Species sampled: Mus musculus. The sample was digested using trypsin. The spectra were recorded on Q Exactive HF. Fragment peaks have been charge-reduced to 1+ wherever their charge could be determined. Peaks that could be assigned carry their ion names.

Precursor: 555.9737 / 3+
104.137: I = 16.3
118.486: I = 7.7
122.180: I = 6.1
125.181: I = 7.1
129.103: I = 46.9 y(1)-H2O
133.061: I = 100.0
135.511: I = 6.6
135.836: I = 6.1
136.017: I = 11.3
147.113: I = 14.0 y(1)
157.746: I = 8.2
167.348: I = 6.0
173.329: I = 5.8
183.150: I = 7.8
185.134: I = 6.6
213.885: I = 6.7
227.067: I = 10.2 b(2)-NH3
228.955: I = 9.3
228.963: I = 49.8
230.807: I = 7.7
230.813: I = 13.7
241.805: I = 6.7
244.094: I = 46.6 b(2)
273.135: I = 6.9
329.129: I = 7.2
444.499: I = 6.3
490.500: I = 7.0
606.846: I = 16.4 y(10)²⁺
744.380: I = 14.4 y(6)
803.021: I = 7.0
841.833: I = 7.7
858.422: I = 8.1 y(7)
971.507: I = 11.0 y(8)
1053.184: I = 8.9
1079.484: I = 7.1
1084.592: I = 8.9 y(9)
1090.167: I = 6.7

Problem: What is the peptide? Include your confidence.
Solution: DQPLKILNPEEIEK
Conf.: very strong